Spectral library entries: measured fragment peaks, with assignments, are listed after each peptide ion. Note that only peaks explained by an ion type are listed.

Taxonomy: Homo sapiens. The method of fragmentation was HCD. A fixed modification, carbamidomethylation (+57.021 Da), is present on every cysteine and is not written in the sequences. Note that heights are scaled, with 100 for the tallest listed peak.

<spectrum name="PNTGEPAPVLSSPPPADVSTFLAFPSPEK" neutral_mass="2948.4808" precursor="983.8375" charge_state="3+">
<mz>147.114 310.213 313.152 363.205 373.208 381.176 478.230 478.302 499.215 557.294 577.299 667.305 704.366 775.401 851.938 863.425 888.487 900.466 976.514 1035.547 1063.544 1132.568 1136.592 1150.580 1223.635 1224.640 1322.714 1605.832 1702.867</mz>
<rel>4.4 8.7 4.1 4.1 28.8 3.8 21.0 8.5 34.8 39.5 4.1 34.1 25.9 20.5 40.4 30.8 14.2 100.0 11.4 10.7 5.0 21.6 9.7 29.6 12.4 13.5 9.1 16.9 13.0</rel>
<label>"y1" "internal PVL" "b3" "internal PPPA" "y3" "internal PPAD" "internal PPPAD" "internal PAPVL" "b5" "y5" "internal PPPADV" "b7" "y6" "y7" "y16^2+" "b9" "y8" "y17^2+" "b10" "y9" "b11" "b12-H2O" "y10" "b12" "y11" "y11 13C" "y12" "y15" "y16"</label>
</spectrum>
Match probability: 0.99

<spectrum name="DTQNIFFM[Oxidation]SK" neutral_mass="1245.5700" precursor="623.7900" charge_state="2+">
<mz>101.071 120.081 129.102 147.113 189.087 199.071 217.082 234.145 243.109 317.182 327.130 345.140 381.180 459.183 464.250 506.749 528.249 572.267 611.319 675.317 724.403 788.401 838.445 902.444 1013.474</mz>
<rel>47.9 22.5 15.1 15.5 43.7 47.2 23.3 26.8 20.2 16.3 29.7 11.5 41.9 31.0 23.5 14.7 61.1 12.4 51.1 100.0 17.3 29.2 30.9 40.7 9.7</rel>
<label>"immonium Q" "immonium F" "y1-H2O" "y1" "a2" "b2-H2O" "b2" "y2" "internal QN" "y3-CH4SO" "b3-H2O" "b3" "y3" "b4" "y4-CH4SO" "y8-H2O^2+" "y4" "b5" "y5-CH4SO" "y5" "y6-CH4SO" "y6" "y7-CH4SO" "y7" "y8-NH3"</label>
</spectrum>
Match probability: 0.99